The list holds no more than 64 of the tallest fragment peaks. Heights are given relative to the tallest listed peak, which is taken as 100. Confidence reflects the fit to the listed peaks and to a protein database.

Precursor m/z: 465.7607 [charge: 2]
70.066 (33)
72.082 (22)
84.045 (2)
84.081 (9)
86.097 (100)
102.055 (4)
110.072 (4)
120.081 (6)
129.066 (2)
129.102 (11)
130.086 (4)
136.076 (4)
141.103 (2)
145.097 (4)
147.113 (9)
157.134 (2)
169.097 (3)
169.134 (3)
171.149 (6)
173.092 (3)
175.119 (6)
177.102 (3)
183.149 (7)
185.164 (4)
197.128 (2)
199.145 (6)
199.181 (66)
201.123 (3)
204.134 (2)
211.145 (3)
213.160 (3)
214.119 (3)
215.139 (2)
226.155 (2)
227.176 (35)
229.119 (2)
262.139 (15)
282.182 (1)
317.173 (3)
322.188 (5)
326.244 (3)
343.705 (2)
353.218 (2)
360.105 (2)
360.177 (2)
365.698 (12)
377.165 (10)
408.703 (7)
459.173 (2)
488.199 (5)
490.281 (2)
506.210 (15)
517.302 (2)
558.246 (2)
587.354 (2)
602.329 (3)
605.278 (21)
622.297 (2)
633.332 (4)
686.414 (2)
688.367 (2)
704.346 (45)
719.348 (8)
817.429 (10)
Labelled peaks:
72.082 imm. V
84.045 imm. E-H2O
84.081 imm. K-NH3
86.097 imm. L/I
102.055 imm. E
129.102 y1-H2O
130.086 y1-NH3
147.113 y1
171.149 internal VV-CO
185.164 internal LV-CO
199.145 internal VV
199.181 a2
201.123 internal VE-CO
213.160 internal LV
227.176 b2
229.119 internal VE
262.139 y2
326.244 b3
360.105 internal EDD
377.165 y3
459.173 internal VEDD
488.199 y4-H2O
506.210 y4
605.278 y5
704.346 y6
817.429 y7
Proposed peptide: LLVVEDDK - very high
Modified residues: none
Calculated monoisotopic mass: 929.5070 Da
Error: -0.1 ppm
Matched intensity: 73%
Bond coverage: 7 of 7
Measured neutral mass: 929.507 Da

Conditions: The biological source of the sample is Methylocystis hydrogenophila. The sample: strain: SC2; material: cells. Enzyme used for proteolysis: trypsin. For these measurements the instrument was Q Exactive.